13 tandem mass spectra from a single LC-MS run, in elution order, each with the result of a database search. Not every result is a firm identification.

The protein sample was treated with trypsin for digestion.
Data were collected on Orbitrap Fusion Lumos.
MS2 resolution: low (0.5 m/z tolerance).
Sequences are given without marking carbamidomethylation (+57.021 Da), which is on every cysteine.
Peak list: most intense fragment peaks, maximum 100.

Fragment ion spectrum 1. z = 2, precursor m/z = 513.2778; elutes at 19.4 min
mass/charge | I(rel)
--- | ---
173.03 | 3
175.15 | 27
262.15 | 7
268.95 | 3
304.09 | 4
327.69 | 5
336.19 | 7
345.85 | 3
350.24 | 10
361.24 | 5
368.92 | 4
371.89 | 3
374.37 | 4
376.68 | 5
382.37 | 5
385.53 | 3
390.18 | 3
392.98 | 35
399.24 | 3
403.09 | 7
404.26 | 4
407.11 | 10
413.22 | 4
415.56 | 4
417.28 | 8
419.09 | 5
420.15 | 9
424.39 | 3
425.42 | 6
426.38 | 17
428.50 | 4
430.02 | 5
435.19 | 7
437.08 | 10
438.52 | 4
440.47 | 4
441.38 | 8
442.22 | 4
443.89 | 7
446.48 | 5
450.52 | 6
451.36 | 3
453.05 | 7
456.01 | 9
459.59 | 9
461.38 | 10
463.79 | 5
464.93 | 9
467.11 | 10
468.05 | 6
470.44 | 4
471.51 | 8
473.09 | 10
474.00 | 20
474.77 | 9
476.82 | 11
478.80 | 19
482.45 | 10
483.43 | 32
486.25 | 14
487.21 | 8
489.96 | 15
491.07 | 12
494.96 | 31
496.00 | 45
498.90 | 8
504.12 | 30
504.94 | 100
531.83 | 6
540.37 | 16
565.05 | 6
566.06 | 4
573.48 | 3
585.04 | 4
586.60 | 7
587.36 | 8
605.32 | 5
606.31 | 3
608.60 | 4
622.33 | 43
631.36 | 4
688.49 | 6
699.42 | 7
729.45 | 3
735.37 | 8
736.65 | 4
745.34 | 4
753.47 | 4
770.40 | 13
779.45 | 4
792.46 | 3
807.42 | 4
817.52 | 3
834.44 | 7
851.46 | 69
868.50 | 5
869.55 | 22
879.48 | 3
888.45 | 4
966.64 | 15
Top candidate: RVTEHLDR
Match probability: 0.60
Not ruled out: something unlisted, probability 0.40
Peak annotations: y1 (175.15), b7(2+) or y7-18(2+) (426.38), b4 (486.25), precursor-18(2+) (504.12), y4 (540.37), b5-18 (605.32), y6 (770.40), b7-17 (834.44), b7 (851.46), y7 (869.55)

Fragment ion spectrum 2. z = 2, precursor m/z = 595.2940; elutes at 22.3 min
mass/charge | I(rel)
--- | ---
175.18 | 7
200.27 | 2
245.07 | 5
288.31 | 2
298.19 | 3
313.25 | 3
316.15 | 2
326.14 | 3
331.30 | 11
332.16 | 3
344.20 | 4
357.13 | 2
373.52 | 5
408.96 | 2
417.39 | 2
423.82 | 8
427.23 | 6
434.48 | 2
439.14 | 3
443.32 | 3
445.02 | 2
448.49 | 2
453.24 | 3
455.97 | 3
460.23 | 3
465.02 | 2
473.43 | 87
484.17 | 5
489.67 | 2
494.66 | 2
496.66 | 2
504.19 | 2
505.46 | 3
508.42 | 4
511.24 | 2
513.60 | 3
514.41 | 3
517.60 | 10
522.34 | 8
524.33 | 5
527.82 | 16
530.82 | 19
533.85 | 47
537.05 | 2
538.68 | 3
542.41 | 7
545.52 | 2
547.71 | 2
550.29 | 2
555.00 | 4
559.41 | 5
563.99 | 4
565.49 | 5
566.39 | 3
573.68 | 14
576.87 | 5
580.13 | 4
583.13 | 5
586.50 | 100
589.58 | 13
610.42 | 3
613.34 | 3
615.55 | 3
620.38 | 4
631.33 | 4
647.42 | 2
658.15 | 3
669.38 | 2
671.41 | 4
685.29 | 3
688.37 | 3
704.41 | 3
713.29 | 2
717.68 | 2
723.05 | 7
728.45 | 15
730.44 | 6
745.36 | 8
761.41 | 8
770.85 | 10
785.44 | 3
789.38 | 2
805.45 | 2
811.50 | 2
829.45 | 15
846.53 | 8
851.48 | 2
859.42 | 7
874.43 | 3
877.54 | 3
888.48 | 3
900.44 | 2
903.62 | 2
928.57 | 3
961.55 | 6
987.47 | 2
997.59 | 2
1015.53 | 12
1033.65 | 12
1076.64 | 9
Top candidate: EDVTGEVERR
Match probability: 0.99
PTMs: none
Formula: C47H80N16O20
Monoisotopic mass: 1188.5735 Da
Peak annotations: y1 (175.18), b2 (245.07), y2-18 (313.25), b3-18 (326.14), y2 (331.30), b3 (344.20), y7(2+) (423.82), b4-18 (427.23), y3-17 (443.32), y3 (460.23), y8(2+) (473.43), b5-18 (484.17), y9(2+) (530.82), y4 (559.41), precursor-18(2+) (586.50), b6-18 (613.34), b6 (631.33), y5-17 (671.41), y5 (688.37), y6-17 (728.45), b7 (730.44), y6 (745.36), y7-17 (829.45), y7 (846.53), b8 (859.42), y8-17 (928.57), b9-18 (997.59), b9 (1015.53)

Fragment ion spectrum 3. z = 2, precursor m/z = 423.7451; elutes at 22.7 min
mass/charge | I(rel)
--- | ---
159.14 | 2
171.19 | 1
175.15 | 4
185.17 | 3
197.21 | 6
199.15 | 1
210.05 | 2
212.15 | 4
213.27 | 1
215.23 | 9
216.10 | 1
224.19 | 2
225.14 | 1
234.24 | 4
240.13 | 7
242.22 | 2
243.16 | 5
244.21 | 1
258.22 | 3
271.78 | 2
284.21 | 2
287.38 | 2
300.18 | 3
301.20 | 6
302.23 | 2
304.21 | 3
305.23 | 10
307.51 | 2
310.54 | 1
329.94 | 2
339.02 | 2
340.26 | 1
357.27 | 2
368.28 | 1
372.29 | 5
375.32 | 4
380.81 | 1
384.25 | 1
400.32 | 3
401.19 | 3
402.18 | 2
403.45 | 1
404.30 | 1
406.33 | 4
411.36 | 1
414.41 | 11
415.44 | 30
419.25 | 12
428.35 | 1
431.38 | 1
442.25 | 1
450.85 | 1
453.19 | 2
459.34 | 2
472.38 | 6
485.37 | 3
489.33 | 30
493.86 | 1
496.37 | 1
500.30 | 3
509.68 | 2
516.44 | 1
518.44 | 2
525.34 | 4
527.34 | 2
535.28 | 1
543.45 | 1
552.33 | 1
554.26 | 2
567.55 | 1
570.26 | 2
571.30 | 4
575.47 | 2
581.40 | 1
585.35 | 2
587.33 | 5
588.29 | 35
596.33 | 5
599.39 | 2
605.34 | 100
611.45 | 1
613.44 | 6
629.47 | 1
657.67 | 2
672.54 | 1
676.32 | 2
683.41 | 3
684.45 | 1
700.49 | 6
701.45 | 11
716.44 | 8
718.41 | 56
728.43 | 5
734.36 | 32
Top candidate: KLWNASK
Match probability: 0.80
Not ruled out: KIWNASK, probability 0.10
The sequence fits with Ile and with Leu.
Peak annotations (best match): imm(W) (159.14), y2 (234.24), b2 (242.22), y3 (305.23), a3 (400.32), y4-18 (401.19), y4 (419.25), b4-17 (525.34), y5-18 (587.33), y5-17 (588.29), b5-17 (596.33), y5 (605.34), b5 (613.44), b6-17 (683.41), b6-17+i (684.45), y6-17 (701.45), y6 (718.41)

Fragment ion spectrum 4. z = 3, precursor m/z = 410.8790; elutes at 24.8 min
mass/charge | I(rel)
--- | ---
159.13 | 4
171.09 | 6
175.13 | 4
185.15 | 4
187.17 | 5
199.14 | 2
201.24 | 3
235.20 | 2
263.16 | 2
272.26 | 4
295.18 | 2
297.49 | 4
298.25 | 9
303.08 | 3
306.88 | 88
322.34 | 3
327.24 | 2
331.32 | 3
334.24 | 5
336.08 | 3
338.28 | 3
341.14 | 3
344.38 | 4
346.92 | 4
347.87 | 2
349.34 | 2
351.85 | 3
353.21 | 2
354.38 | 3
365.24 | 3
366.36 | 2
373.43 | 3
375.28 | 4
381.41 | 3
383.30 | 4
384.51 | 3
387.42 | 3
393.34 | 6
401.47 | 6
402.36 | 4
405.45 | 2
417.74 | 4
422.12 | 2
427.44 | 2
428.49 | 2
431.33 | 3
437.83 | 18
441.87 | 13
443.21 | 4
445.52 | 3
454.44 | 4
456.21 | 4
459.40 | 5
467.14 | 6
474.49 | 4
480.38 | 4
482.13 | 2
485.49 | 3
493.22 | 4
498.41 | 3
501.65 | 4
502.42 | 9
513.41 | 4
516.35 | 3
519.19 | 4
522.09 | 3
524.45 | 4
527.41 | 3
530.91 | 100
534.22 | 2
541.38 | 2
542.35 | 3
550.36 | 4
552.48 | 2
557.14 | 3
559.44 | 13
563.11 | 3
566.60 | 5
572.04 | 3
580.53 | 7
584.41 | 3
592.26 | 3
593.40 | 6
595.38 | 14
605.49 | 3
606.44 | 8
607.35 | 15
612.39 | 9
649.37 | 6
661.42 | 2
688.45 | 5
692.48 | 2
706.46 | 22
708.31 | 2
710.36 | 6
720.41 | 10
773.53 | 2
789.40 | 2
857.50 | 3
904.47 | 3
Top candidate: AVGEFDPSRPR
Match probability: 0.98
PTMs: none
Formula: C53H83N17O17
Monoisotopic mass: 1229.6153 Da
Peak annotations: b2 (171.09), y1 (175.13), y2 (272.26), y5(2+) (306.88), y7(2+) (437.83), y8(2+) (502.42), y9(2+) (530.91), y5-17 (595.38), y5 (612.39)

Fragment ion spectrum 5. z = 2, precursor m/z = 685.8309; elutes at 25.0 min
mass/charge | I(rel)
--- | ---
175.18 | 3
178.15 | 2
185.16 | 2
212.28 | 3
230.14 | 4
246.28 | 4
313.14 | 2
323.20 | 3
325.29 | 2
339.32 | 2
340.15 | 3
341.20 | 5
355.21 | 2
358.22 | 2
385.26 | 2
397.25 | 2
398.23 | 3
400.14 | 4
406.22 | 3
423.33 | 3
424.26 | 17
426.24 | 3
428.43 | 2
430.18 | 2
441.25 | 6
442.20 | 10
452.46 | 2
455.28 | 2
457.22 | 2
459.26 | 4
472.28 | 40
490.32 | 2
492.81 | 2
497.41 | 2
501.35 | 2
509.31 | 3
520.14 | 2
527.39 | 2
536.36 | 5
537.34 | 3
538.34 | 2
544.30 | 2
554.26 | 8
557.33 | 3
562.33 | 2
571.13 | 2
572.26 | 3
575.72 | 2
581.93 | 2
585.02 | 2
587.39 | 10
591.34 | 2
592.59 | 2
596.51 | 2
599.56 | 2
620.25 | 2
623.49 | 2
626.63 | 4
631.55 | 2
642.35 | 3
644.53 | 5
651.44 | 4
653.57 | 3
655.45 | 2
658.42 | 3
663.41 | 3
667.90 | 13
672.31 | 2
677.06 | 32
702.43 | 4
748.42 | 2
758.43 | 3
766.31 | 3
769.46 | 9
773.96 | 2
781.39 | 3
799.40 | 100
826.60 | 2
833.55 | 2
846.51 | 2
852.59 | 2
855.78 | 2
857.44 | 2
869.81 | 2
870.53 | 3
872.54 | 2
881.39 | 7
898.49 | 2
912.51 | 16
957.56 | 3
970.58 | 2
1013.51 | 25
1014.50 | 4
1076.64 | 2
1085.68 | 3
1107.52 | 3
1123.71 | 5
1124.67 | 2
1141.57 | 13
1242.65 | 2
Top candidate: QTQTLPEDPEGR
Match probability: 0.95
PTMs: none
Formula: C56H91N17O23
Monoisotopic mass: 1369.6474 Da
Peak annotations: y1 (175.18), b2-18 (212.28), b2 (230.14), b3-18 (340.15), b3-17 (341.20), b4-17 (442.20), b4 (459.26), a5 (544.30), b5-18 (554.26), b5 (572.26), b6-18 (651.44), precursor-18(2+) (677.06), y6 (702.43), y7 (799.40), y8 (912.51), y9 (1013.51), y9+i (1014.50), y10 (1141.57), y11 (1242.65)

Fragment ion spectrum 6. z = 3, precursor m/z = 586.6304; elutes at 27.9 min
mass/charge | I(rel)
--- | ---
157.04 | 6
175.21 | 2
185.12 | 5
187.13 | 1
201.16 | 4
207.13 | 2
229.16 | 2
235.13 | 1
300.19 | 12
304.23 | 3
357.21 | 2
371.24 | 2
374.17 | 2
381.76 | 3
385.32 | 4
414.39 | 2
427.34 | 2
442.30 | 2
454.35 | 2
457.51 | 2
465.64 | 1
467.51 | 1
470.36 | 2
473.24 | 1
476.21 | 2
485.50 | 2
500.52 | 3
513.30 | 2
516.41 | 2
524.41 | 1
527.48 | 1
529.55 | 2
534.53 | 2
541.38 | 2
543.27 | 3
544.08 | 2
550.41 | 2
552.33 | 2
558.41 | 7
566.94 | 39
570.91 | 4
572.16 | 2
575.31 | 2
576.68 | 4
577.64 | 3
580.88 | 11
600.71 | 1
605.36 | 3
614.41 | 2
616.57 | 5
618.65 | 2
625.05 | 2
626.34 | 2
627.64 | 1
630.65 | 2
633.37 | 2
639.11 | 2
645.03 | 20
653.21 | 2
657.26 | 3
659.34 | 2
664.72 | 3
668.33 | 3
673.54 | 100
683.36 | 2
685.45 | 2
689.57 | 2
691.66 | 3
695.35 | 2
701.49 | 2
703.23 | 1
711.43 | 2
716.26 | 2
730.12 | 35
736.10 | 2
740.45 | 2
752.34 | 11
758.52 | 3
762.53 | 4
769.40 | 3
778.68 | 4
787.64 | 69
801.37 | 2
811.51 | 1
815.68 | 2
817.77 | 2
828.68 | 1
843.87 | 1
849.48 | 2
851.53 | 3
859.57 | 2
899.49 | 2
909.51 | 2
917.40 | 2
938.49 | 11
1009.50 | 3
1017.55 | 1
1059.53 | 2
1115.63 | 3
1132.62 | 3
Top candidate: ALDIGGVPTGDESGASRR
Match probability: 0.98
PTMs: none
Formula: C71H120N24O28
Monoisotopic mass: 1756.8704 Da
Peak annotations: b2 (185.12), b3 (300.19), y7(2+) (381.76), y11(2+) (566.94), precursor-18(3+) (580.88), b7 (626.34), y13(2+) (645.03), y14(2+) (673.54), y15(2+) (730.12), y7 (762.53), y16(2+) (787.64), y11 (1132.62)

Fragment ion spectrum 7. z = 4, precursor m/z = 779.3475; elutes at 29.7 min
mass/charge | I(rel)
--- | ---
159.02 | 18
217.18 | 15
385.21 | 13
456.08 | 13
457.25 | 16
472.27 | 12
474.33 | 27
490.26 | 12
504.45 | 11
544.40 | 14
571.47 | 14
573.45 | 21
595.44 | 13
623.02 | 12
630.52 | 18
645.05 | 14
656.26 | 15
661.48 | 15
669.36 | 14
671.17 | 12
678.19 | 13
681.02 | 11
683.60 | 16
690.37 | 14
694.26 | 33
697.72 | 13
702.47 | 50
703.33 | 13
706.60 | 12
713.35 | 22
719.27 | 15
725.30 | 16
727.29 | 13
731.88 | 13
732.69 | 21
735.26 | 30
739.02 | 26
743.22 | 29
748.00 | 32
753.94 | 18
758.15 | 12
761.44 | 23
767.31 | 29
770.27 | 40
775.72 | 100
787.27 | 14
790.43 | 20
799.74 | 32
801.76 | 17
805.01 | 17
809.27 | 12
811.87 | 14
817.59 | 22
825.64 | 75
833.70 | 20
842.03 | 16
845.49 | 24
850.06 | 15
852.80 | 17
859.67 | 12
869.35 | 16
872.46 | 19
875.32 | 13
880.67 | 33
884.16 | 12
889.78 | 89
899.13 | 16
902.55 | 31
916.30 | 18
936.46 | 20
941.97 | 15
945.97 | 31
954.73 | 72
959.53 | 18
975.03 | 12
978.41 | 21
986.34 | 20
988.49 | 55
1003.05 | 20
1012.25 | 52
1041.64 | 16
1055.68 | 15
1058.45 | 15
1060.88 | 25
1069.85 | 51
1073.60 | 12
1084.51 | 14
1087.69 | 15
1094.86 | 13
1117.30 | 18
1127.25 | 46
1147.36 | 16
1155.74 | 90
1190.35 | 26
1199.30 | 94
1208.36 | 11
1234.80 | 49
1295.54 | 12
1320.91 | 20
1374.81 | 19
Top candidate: unassigned

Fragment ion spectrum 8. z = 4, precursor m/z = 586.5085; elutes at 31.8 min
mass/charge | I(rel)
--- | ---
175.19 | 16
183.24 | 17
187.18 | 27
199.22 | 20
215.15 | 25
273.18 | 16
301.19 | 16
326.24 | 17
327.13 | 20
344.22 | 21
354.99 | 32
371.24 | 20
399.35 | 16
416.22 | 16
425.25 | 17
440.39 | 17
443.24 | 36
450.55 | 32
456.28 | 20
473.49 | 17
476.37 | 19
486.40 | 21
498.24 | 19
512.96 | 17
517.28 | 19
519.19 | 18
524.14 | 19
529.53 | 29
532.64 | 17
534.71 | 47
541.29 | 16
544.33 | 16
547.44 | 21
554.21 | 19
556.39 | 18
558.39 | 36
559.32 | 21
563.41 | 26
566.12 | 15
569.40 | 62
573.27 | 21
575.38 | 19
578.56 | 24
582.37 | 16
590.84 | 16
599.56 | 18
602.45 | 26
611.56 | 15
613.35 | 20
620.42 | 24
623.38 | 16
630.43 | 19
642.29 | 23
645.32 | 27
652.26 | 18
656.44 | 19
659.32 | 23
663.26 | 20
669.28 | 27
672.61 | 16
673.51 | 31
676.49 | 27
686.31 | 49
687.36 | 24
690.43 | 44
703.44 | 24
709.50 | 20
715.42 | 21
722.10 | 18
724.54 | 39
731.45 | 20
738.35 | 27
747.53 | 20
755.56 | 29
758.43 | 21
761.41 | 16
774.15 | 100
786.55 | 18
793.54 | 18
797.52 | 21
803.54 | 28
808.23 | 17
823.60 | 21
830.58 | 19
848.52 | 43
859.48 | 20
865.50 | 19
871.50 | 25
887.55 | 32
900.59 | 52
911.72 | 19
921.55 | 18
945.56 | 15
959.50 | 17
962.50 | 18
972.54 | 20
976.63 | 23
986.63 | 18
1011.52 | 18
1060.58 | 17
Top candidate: unassigned

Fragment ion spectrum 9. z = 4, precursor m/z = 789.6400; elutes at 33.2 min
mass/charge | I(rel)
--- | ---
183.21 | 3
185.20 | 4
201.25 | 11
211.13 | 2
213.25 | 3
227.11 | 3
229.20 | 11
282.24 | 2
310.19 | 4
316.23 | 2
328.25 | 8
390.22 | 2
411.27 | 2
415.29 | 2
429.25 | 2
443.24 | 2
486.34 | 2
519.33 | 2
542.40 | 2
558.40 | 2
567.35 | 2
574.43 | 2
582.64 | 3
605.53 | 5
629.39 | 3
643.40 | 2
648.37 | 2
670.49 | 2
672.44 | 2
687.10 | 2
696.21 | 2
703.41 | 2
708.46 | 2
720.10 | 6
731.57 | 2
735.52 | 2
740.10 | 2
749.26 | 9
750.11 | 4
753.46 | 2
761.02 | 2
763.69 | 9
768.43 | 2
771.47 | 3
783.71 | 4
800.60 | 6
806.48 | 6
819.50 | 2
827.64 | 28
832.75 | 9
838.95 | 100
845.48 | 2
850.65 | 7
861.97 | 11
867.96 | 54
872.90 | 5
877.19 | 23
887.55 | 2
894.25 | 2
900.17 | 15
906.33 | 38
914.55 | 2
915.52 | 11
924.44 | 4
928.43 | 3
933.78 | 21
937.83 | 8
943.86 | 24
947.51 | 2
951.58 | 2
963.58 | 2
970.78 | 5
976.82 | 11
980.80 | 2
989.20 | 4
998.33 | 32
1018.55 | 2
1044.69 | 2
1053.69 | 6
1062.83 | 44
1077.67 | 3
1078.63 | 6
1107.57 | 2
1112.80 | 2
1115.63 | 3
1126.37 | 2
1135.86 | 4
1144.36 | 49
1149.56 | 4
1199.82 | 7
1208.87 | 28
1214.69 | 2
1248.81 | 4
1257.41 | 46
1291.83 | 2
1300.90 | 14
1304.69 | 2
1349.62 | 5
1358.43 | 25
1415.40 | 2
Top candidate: EVVLDSPEYEEIVSKNDREAALYETTR
Match probability: 0.99
PTMs: none
Formula: C136H215N35O51
Monoisotopic mass: 3154.5306 Da
Peak annotations: a2 (201.25), b2-18 (211.13), b2 (229.20), b3-18 (310.19), b3 (328.25), y14(2+) (827.64), y21-18(3+) or y21-17(3+) (832.75), y15(2+) (877.19), y8 (924.44), y16(2+) (933.78), y24-18(3+) or y24-17(3+) (937.83), y24(3+) (943.86), y25(3+) (976.82), y17(2+) (998.33), y18(2+) (1062.83), y19(2+) (1144.36), y20(2+) (1208.87), y21(2+) (1257.41), y22(2+) (1300.90), y23(2+) (1358.43)

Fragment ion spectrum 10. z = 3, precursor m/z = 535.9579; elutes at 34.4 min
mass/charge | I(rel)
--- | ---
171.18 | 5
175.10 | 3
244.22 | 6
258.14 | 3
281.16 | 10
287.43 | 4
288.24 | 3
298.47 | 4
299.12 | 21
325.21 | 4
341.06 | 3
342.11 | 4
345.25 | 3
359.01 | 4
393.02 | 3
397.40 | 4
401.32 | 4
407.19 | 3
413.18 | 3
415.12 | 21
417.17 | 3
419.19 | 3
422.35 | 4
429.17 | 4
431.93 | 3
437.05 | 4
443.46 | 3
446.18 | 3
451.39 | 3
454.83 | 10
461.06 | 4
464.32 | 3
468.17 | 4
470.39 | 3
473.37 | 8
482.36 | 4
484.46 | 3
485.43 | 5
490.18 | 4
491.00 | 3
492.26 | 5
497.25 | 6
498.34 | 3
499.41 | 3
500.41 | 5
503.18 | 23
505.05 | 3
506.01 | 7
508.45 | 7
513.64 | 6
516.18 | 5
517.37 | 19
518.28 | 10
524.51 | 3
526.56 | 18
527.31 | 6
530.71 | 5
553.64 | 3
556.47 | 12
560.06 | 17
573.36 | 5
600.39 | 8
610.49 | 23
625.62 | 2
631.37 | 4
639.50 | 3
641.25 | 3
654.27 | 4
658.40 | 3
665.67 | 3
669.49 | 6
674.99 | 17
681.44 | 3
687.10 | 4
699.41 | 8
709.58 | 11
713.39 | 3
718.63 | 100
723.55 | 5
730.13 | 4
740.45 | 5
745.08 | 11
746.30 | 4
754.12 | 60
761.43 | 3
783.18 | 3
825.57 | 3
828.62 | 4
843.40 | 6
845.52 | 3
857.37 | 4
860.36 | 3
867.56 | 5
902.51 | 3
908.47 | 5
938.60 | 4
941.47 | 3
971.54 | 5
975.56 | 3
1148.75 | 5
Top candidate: VASETLGFLDRELR
Match probability: 0.99
PTMs: none
Formula: C70H116N20O23
Monoisotopic mass: 1604.8522 Da
Peak annotations: b2 (171.18), y1 (175.10), b3 (258.14), y3 (417.17), y12-18(3+) (473.37), y8(2+) or y13(3+) (503.18), b10(2+) (517.37), y4-17 (556.47), y9(2+) (560.06), y10(2+) (610.49), b7 (658.40), y11(2+) (674.99), y12-18(2+) (709.58), y12(2+) (718.63), y13-18(2+) (745.08), y13(2+) (754.12)

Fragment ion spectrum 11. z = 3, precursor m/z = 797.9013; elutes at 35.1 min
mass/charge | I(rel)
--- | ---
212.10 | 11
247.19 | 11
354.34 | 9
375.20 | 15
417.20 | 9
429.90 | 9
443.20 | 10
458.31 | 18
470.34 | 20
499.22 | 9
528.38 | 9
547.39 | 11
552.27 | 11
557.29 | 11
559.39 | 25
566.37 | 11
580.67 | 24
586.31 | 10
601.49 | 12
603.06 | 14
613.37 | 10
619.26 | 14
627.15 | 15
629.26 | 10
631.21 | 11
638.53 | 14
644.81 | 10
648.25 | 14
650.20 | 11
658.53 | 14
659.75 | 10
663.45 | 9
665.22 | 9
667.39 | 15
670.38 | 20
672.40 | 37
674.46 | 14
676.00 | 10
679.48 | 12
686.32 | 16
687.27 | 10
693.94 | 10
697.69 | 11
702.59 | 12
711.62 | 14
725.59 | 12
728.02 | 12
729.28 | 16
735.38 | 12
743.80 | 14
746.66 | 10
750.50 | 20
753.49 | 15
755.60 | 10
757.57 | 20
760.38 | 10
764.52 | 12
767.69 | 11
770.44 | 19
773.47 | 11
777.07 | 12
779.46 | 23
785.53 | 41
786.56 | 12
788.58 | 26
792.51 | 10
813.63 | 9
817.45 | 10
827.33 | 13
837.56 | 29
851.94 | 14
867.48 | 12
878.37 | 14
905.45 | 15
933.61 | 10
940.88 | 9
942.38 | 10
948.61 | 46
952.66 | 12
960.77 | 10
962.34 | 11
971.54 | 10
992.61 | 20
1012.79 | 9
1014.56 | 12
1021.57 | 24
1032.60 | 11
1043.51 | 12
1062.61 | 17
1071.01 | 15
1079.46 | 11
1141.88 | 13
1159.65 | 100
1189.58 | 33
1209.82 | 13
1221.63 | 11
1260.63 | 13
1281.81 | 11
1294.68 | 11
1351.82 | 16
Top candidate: unknown

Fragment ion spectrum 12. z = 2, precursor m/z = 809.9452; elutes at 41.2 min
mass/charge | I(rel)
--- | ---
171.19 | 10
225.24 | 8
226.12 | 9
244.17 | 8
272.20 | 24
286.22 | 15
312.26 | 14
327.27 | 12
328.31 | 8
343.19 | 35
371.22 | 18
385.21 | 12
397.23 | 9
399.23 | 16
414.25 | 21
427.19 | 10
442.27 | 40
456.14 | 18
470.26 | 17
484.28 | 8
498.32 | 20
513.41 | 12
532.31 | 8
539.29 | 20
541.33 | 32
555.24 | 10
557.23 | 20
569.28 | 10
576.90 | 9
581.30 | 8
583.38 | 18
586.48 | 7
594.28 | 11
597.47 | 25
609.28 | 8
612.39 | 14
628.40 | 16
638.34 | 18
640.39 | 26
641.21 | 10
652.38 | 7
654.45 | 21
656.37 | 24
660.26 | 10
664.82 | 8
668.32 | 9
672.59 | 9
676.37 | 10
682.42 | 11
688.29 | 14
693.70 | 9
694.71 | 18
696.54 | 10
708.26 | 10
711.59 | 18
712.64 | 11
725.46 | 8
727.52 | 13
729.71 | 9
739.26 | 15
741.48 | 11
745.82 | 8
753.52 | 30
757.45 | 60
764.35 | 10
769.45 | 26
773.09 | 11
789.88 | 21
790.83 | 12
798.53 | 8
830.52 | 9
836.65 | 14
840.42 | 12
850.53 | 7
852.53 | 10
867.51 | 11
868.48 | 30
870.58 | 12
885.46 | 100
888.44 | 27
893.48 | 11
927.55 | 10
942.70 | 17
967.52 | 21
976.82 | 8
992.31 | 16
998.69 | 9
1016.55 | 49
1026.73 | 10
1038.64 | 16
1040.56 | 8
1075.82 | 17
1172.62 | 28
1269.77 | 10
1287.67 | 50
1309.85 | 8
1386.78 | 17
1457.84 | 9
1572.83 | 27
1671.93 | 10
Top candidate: no reliable match

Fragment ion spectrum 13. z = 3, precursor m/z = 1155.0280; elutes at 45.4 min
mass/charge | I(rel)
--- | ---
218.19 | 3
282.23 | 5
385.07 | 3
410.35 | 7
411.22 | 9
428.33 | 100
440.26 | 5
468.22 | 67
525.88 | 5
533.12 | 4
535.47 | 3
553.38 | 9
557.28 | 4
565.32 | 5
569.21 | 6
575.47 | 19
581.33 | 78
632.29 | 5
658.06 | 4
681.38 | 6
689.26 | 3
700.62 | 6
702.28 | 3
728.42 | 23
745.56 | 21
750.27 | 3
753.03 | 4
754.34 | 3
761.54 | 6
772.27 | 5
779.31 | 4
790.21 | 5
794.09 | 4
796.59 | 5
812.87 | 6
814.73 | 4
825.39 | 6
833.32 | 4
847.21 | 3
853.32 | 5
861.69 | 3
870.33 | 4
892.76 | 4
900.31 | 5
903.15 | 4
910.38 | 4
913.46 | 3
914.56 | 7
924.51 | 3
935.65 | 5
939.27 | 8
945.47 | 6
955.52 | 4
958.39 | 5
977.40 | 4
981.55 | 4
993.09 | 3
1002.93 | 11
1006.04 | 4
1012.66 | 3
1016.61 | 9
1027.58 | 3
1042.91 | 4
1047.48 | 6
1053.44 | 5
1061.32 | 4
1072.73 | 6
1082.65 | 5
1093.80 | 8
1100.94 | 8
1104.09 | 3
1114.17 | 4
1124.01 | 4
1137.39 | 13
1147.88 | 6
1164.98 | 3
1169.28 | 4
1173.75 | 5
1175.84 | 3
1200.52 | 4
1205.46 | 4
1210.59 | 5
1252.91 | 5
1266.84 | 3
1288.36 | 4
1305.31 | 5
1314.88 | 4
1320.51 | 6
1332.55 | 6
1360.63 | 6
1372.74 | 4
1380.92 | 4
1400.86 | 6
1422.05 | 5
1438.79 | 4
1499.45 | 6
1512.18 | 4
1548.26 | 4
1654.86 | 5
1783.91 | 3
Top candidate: no confident match